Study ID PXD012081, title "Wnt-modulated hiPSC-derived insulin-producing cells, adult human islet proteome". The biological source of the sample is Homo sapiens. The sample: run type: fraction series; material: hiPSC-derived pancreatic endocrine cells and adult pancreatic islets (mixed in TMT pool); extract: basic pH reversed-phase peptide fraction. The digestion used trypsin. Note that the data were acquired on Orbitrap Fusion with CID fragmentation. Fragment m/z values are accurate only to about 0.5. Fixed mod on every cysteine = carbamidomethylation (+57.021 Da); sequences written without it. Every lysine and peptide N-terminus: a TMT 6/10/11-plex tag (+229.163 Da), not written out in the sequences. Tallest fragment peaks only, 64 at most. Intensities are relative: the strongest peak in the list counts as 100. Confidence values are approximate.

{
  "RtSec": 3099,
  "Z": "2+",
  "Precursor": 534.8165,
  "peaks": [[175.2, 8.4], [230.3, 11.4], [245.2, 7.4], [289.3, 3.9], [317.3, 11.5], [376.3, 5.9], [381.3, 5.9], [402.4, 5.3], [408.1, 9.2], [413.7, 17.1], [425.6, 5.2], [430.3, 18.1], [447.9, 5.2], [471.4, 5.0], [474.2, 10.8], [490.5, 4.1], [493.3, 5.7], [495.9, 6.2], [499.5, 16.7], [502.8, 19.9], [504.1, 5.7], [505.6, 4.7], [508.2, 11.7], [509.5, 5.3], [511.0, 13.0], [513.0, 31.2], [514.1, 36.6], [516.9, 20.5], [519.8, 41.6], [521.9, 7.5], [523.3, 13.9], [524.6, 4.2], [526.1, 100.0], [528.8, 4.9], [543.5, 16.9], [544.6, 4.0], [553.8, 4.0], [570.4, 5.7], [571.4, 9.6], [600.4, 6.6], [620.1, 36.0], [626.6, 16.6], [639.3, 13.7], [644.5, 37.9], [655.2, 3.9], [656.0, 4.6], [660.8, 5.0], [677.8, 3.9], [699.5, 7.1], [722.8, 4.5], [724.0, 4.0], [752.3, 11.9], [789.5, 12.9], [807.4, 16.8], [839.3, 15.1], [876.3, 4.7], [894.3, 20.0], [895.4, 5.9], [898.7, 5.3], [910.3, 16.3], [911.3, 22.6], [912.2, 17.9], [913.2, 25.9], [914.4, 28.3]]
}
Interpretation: SILTYSR (confidence 99%)
PTMs: only the fixed ones
Monoisotopic mass: 1067.6178 Da
Precursor mass error: +0.6 ppm
Cleavages seen: 6 of 6
Protein: Phosphoinositide 3-kinase regulatory subunit 4 (PIK3R4, Q99570)
Species: Homo sapiens
Order not shown by the fragments: none
Fragment annotation:
y1	175.2
y5	639.3
y6	752.3
b1	317.3
b2	430.3
b3	543.5
b4	644.5
b5	807.4
y2-NH3	245.2
y3-NH3	408.1
y4-H2O	508.2
b5-H2O	789.5
a1	289.3
b3 isotope	544.6